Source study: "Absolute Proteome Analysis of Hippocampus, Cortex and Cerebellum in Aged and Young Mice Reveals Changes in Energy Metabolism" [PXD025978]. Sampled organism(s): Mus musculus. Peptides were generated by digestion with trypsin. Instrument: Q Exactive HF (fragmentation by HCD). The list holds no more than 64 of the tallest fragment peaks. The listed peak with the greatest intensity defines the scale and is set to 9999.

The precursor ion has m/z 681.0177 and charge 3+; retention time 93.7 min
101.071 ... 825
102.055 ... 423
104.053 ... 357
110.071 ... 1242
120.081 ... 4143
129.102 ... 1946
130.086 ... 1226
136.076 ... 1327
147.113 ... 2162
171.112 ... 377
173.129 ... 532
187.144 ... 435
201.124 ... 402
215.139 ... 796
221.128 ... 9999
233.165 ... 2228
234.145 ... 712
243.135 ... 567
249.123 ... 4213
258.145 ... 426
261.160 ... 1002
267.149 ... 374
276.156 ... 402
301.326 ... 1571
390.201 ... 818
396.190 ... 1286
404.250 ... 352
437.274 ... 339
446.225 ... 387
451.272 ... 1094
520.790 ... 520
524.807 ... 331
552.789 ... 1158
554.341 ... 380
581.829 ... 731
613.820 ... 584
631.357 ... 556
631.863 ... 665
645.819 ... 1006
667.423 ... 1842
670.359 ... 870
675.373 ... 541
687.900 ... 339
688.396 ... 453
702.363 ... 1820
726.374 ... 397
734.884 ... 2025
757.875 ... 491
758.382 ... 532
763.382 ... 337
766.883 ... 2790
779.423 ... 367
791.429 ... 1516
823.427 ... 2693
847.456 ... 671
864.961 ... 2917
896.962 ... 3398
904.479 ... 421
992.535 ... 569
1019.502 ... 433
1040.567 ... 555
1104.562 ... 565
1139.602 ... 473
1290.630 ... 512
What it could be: {"TFFIEIGEPRLVEM[+15.9949]SEK": 0.99}
Modified residues: oxidation on M14
Molecular formula: C92H145N21O29S
Theoretical neutral mass: 2040.0238 Da
Explained intensity: 75%
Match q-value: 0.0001
Neutral mass: 2040.031 Da
Order not fixed by the main ion series: T1-F2, G7-E8, P9-S15
What each peak is:
147.113: y1
276.156: y2
1104.562: y9
552.789: y9++
1290.630: y11
645.819: y11++
702.363: y12++
766.883: y13++
823.427: y14++
896.962: y15++
249.123: b2
396.190: b3
129.102: y1-H2O
130.086: y1-NH3
258.145: y2-H2O
446.225: y4-CH4SO
1040.567: y9-CH4SO
520.790: y9-CH4SO++
613.820: y11-CH4SO++
670.359: y12-CH4SO++
734.884: y13-CH4SO++
757.875: y13-H2O++
791.429: y14-CH4SO++
864.961: y15-CH4SO++
221.128: a2
215.139: internal-IE-CO
233.165: internal-FI-CO
243.135: internal-IE
261.160: internal-FI
390.201: internal-FIE
102.055: E immonium
104.053: M immonium
120.081: F immonium
758.382: y13-H2O++ iso1
Likely also present: VARGAVLPHFNVLFDGLSK, charge 3, m/z 680.72; its peaks: b2 171.112, y2 234.145, y4 404.250, b6 554.341, b7 667.423, y9 992.535, y10 1139.602